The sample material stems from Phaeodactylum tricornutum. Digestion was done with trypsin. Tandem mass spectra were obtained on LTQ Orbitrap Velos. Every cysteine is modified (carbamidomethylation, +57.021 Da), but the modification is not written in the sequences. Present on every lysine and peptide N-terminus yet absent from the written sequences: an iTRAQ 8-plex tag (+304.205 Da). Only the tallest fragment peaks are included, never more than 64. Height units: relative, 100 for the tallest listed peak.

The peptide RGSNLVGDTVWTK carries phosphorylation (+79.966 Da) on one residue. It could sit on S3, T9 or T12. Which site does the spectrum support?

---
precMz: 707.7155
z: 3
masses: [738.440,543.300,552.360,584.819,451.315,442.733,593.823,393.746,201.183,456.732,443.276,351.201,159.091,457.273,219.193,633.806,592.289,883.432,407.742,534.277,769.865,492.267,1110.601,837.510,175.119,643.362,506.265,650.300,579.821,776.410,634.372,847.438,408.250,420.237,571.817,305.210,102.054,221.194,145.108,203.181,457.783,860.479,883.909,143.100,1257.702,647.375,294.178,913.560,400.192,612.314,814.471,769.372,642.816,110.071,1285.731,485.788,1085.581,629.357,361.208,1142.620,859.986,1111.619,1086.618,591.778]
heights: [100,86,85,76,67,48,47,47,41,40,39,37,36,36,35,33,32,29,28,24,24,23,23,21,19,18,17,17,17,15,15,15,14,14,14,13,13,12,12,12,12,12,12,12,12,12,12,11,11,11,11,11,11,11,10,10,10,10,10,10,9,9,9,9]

Modification at S3 explains b5++ at 456.732, b8++ at 592.289 and y7 at 1110.601; modification at T9 does not. Judged by b5++ at 456.732, y2 at 552.360 and y3 at 738.440, the fit is to S3 and not to T12. S3 carries the modification: RGS[Phospho]NLVGDTVWTK.

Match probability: 0.99
Assigned peaks:
m/z 159.091: imm W
m/z 294.178: b3-H3PO4++
m/z 305.210: intact tag
m/z 351.201: b4-H3PO4++
m/z 361.208: y3-NH3++
m/z 400.192: b4++
m/z 407.742: b5-H3PO4++
m/z 451.315: y1
m/z 456.732: b5++
m/z 457.273: b6-H3PO4++
m/z 485.788: b7-H3PO4++
m/z 506.265: b6++
m/z 543.300: b8-H3PO4++
m/z 552.360: y2
m/z 592.289: b8++
m/z 593.823: b9-H3PO4++
m/z 633.806: b9-H2O++
m/z 642.816: b9++
m/z 643.362: b10-H3PO4++
m/z 738.440: y3
m/z 814.471: b5-H3PO4
m/z 837.510: y4
m/z 1110.601: y7